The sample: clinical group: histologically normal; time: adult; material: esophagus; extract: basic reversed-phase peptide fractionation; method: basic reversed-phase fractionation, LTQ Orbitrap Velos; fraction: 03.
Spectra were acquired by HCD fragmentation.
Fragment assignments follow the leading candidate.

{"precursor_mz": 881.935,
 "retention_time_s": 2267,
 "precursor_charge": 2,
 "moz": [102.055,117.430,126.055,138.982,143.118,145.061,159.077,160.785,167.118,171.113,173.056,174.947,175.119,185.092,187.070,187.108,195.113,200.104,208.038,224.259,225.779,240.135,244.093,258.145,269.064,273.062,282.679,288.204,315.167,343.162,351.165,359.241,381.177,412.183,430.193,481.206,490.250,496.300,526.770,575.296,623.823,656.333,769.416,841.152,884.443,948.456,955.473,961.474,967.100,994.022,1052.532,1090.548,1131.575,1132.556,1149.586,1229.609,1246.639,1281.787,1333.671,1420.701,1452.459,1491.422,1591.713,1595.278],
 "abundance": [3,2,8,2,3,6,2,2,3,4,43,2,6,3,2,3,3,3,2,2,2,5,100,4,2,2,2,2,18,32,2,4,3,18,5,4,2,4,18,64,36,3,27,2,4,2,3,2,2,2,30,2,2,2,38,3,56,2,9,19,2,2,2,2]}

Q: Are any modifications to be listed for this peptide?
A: Yes, the peptide bears carbamylation on the N-terminus and carbamidomethylation on C12.

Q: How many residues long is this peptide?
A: Residue count: 16.

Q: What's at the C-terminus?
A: Arginine, written R.

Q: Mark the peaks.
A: 102.055 (immonium E), 143.118 (int. AV-CO), 145.061 (a1), 159.077 (int. AD-CO), 167.118 (int. PP-CO), 171.113 (int. AV), 173.056 (b1), 175.119 (y1), 185.092 (int. SP), 187.070 (int. AD), 187.108 (int. VS), 195.113 (int. PP), 240.135 (int. AVS-H2O), 244.093 (b2), 258.145 (int. AVS), 288.204 (y2), 315.167 (a3), 343.162 (b3), 359.241 (y3), 381.177 (int. PPAD), 412.183 (b4-H2O), 430.193 (b4), 496.300 (y4), 526.770 (y9(2+)), 575.296 (y10(2+)), 623.823 (y11(2+)), 656.333 (y5), 769.416 (y6), 884.443 (y7), 955.473 (y8), 1052.532 (y9), 1131.575 (y10-H2O), 1132.556 (y10-NH3), 1149.586 (y10), 1229.609 (y11-NH3), 1246.639 (y11), 1333.671 (y12), 1420.701 (y13)

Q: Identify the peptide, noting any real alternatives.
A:
* [Carbamyl]-EAVSSPPPADLC[Carbamidomethyl]HALR, probability 99%

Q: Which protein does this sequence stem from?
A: Elongation factor 1-beta (EEF1B2, P24534), residues 39 to 54.

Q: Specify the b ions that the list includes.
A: b1, b2, b3 and b4.

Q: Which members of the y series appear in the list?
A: y1, y2, y3, y4, y5, y6, y7, y8, y9, y10, y11, y12 and y13.

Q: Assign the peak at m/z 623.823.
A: The annotation at m/z 623.823 is y11(2+), which stands for the last 11 residues (PPPADLCHALR), charge 2+.